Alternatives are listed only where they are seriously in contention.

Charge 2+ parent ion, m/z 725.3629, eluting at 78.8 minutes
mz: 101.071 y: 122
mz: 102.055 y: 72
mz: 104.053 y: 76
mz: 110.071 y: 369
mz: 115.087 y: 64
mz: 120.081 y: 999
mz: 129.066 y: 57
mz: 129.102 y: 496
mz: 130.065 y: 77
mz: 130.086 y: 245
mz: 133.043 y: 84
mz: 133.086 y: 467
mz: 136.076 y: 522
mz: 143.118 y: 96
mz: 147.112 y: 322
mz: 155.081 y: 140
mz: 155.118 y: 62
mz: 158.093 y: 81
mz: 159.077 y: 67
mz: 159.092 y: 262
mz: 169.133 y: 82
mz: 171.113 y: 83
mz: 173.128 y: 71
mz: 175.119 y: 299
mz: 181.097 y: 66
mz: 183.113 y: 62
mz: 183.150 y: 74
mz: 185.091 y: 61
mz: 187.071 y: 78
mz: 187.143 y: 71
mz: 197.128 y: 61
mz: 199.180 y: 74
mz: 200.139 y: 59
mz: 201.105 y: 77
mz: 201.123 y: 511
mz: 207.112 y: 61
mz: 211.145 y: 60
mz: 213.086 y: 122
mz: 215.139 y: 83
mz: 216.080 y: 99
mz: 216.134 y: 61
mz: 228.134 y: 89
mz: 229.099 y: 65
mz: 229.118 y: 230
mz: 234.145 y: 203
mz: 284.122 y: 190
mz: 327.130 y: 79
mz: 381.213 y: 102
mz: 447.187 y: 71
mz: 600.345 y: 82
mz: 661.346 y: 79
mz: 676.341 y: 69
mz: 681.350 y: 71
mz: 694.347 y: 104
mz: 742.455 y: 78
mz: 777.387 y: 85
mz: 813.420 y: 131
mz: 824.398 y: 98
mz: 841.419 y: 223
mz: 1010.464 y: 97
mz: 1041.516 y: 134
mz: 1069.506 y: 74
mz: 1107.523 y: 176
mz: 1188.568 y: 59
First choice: RTYSVSFPMFSK (probable, 90%)
Modifications: none | Formula: C67H100N16O18S | Precursor mass error: -0.7 ppm | Backbone bonds with an ion: 5 of 11 | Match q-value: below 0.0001 | Protein's organism: Homo sapiens | Order not shown by the fragments: R1-S6, P8-M9
Explained peaks: {"imm(F)": 120.08, "imm(Y)": 136.08, "y1-18": 129.10, "y1": 147.11, "y1-17": 130.09, "b7": 841.42, "y2": 234.15, "a9": 1041.52, "a7": 813.42, "b6": 694.35, "y3": 381.21, "b7-17": 824.40, "imm(M)": 104.05, "b9": 1069.51, "b6-18": 676.34, "y2-18": 216.13}

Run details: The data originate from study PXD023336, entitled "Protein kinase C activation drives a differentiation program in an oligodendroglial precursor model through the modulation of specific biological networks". Sample source (organism): Homo sapiens. Recorded for this sample: strain: MO3.13 oligodendroglial cell line; material: cells; treatment: untreated control; medium: DMEM high glucose with 10% FBS. The sample was digested using trypsin. For these measurements the instrument was Q Exactive and fragmentation was done by HCD.